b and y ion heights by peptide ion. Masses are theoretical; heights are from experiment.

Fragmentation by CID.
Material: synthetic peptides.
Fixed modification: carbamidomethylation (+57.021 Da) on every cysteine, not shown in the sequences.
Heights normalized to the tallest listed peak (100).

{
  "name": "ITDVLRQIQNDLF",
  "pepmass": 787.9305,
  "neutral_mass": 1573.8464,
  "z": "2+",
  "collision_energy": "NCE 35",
  "ions": [[279.170, 2, "y2"], [330.166, 2, "b3"], [429.234, 2, "b4"], [508.240, 4, "y4"], [534.314, 9, "b9++"], [542.318, 3, "b5"], [591.336, 4, "b10++"], [623.351, 1, "y10++"], [636.299, 14, "y5"], [648.849, 89, "b11++"], [680.865, 3, "y11++"], [698.420, 9, "b6"], [705.391, 100, "b12++"], [731.388, 4, "y12++"], [749.383, 4, "y6"], [826.478, 7, "b7"], [877.441, 3, "y7"], [939.562, 36, "b8"], [1033.542, 5, "y8"], [1067.621, 25, "b9"], [1146.627, 3, "y9"], [1181.664, 8, "b10"], [1296.691, 10, "b11"]]
}

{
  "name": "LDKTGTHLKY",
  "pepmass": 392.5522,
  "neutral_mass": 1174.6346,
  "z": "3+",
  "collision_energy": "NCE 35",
  "ions": [[182.081, 16, "y1"], [229.118, 16, "b2"], [229.634, 3, "b4++"], [280.663, 10, "y4++"], [310.176, 6, "y2"], [331.187, 2, "y5++"], [357.213, 3, "b3"], [359.698, 4, "y6++"], [377.198, 20, "b7++"], [410.222, 18, "y7++"], [423.260, 10, "y3"], [433.740, 2, "b8++"], [458.261, 2, "b4"], [474.269, 52, "y8++"], [497.788, 38, "b9++"], [515.282, 2, "b5"], [531.783, 100, "y9++"], [560.319, 5, "y4"], [616.330, 2, "b6"], [718.388, 2, "y6"], [753.389, 3, "b7"], [819.436, 6, "y7"], [866.473, 2, "b8"]]
}

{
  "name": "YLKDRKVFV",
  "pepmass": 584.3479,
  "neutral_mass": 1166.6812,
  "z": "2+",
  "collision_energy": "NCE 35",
  "ions": [[246.663, 3, "y4++"], [265.155, 18, "y2"], [277.155, 5, "b2"], [338.692, 1, "b5++"], [402.740, 3, "b6++"], [405.250, 2, "b3"], [446.274, 34, "y7++"], [452.274, 31, "b7++"], [492.318, 3, "y4"], [502.816, 19, "y8++"], [520.277, 21, "b4"], [525.808, 100, "b8++"], [648.419, 27, "y5"], [676.378, 3, "b5"], [763.446, 19, "y6"], [804.473, 11, "b6"], [891.541, 27, "y7"], [903.541, 25, "b7"]]
}

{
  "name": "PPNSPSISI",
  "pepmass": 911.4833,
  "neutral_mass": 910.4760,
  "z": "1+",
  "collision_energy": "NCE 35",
  "ions": [[309.156, 21, "b3"], [332.218, 2, "y3"], [396.188, 67, "b4"], [419.250, 2, "y4"], [493.241, 7, "b5"], [516.303, 49, "y5"], [580.273, 27, "b6"], [603.335, 11, "y6"], [693.357, 100, "b7"], [717.378, 6, "y7"], [780.389, 49, "b8"], [814.430, 43, "y8"]]
}

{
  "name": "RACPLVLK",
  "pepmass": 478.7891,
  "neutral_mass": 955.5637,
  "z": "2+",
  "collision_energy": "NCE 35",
  "ions": [[147.113, 11, "y1"], [228.146, 2, "b2"], [243.118, 6, "b4++"], [260.197, 28, "y2"], [299.660, 12, "b5++"], [349.194, 9, "b6++"], [359.265, 6, "y3"], [365.220, 2, "y6++"], [388.176, 11, "b3"], [400.739, 3, "y7++"], [405.736, 3, "b7++"], [472.349, 10, "y4"], [485.229, 2, "b4"], [569.402, 5, "y5"], [598.313, 33, "b5"], [697.381, 100, "b6"], [729.433, 6, "y6"], [800.470, 3, "y7"], [810.465, 67, "b7"]]
}

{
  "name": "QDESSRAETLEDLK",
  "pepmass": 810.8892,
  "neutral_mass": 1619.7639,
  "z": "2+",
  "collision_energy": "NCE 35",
  "ions": [[260.197, 26, "y2"], [375.224, 11, "y3"], [504.266, 5, "y4"], [624.825, 16, "y11++"], [681.294, 21, "b12++"], [689.346, 100, "y12++"], [718.398, 21, "y6"], [737.836, 21, "b13++"], [746.860, 11, "y13++"], [774.338, 5, "b7"], [903.380, 16, "b8"], [918.478, 5, "y8"], [1004.428, 5, "b9"], [1117.512, 11, "b10"], [1246.555, 21, "b11"], [1361.582, 79, "b12"], [1474.666, 16, "b13"]]
}